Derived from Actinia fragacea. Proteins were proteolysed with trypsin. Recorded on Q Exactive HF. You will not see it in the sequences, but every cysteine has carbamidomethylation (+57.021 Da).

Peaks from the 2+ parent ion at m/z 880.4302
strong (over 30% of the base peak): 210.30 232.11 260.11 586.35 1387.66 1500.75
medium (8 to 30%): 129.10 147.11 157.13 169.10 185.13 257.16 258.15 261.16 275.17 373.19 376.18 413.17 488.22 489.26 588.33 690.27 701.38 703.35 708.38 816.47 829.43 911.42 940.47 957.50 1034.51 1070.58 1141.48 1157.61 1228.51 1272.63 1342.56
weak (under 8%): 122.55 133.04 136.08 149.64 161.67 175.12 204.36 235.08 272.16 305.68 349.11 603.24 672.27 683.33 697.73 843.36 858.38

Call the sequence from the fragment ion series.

The 2+ precursor ion, m/z 880.4302, has neutral mass 1758.846 Da.

Series: y; read from: C-terminus; start: water plus a proton (19.018):
y1 147.11: +128.09 = K
y2 275.17: +128.06 = Q
y 586.35: +311.18 = a gap that this step does not resolve
y 701.38: +115.03 = D
y 829.43: +128.05 = Q
y 957.50: +128.07 = Q
y 1070.58: +113.08 = L/I
y 1157.61: +87.03 = S
y 1272.63: +115.02 = D
y 1387.66: +115.03 = D
y 1500.75: +113.09 = L/I
From the last y ion to the whole peptide (MH+): 259.10 = a gap that fits C(+57.02) + V, or M + Q (order open)

The b series is read from the N-terminus and starts from a proton (1.007):
b2 260.11: +259.10 = a gap that fits C(+57.02) + V, or M + Q (order open)
b3 373.19: +113.08 = L/I
b4 488.22: +115.03 = D
b5 603.24: +115.02 = D
b6 690.27: +87.03 = S

That gives [gap 259.10]LDDSLQQD[gap 311.18]QK; these steps do not settle the rest. Mass does not tell L from I, so L stands for either.

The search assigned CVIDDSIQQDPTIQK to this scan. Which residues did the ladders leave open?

C(cam)V accounts for the 259.10 gap (calc. 259.099).
PTI accounts for the 311.18 gap (calc. 311.185).
The peptide's calculated mass is 1758.846 Da.

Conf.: 99%
Explained peaks:
232.11  a2
260.11  b2
586.35  y5
1387.66  y12
1500.75  y13
129.10  y1-H2O
147.11  y1
940.47  y8-NH3
1157.61  y10
275.17  y2
701.38  y6
488.22  b4
373.19  b3
1070.58  y9
1272.63  y11
957.50  y8
829.43  y7
258.15  y2-NH3
257.16  y2-H2O
690.27  b6
133.04  a1
672.27  b6-H2O
603.24  b5